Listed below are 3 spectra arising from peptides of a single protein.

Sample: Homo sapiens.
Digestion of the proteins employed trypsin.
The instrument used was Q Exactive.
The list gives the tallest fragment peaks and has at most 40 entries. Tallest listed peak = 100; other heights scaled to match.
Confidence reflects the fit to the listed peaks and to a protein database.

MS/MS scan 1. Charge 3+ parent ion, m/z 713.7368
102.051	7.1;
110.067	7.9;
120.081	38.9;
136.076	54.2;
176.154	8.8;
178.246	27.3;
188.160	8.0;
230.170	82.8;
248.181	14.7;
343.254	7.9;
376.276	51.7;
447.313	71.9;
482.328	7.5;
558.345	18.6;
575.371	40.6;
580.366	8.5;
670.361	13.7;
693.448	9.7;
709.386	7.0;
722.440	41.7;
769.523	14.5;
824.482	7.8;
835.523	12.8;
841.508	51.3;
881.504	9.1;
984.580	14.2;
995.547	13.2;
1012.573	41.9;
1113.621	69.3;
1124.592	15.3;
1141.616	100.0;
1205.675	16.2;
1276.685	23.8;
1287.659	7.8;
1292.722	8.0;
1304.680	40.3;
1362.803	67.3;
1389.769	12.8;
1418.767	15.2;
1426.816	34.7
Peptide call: (tmt)-LRLNDGNEYLFQAK(tmt) - confident, 99%
Fragment annotation:
- b8, 1141.62
- tag ion, 230.17
- y2, 447.31
- a8, 1113.62
- imm Y, 136.08
- y1, 376.28
- b5, 841.51
- b7, 1012.57
- y4, 722.44
- y3, 575.37
- b9, 1304.68
- imm F, 120.08
- a9, 1276.69
- y3-NH3, 558.35
- b8-NH3, 1124.59
- a7, 984.58
- b7-NH3, 995.55
- y5, 835.52
- b6-NH3, 881.50
- b1, 343.25
- b9-NH3, 1287.66
- b5-NH3, 824.48
- b2-NH3, 482.33
- b10++, 709.39

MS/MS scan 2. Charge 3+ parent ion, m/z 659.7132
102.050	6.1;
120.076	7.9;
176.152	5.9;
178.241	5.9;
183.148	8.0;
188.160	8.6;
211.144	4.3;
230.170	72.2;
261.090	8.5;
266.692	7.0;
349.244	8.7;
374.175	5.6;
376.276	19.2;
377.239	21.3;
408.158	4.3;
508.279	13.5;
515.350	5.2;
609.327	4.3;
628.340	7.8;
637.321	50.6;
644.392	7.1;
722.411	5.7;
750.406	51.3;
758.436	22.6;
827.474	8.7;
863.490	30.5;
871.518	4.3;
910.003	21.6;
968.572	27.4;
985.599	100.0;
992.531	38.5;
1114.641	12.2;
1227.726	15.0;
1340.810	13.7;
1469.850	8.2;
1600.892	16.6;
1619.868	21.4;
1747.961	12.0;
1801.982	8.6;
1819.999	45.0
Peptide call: (tmt)-FMELLEPLNERK(tmt) - confident, 99%
Fragment annotation:
- y6, 985.60
- tag ion, 230.17
- b4, 750.41
- b3, 637.32
- b6, 992.53
- b5, 863.49
- y6-NH3, 968.57
- y4-NH3, 758.44
- b1, 377.24
- y1, 376.28
- y11, 1600.89
- y8, 1227.73
- y9, 1340.81
- b2, 508.28
- y7, 1114.64
- a1, 349.24
- internal ME, 261.09
- y10, 1469.85
- internal PL-CO, 183.15
- y3-NH3, 644.39
- y2++, 266.69
- a4, 722.41
- internal MEL, 374.18
- y2-NH3, 515.35
- a3, 609.33
- y5-NH3, 871.52
- internal PL, 211.14

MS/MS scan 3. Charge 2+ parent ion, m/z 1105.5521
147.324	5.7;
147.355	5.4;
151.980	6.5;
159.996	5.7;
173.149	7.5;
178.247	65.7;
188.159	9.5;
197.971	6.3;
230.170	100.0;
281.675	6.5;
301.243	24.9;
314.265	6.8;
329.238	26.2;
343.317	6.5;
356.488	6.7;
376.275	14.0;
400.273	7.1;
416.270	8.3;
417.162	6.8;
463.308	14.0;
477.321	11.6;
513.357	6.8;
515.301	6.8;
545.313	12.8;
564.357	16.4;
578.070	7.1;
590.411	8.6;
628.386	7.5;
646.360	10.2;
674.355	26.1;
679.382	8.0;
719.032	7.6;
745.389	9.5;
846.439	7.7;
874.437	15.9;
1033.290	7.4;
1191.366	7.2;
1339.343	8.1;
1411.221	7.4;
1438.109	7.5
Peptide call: (tmt)-VSEEAESQQQWDTSK(tmt) - confident, 99%
Fragment annotation:
- tag ion, 230.17
- b1, 329.24
- b4, 674.36
- a1, 301.24
- y3, 564.36
- b6, 874.44
- y2, 463.31
- y1, 376.28
- b3, 545.31
- a4, 646.36
- b5, 745.39
- b2, 416.27
- y4, 679.38
- a6, 846.44
- internal SEEA, 417.16

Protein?
Spectrin beta chain, non-erythrocytic 1 (SPTBN1, Q01082).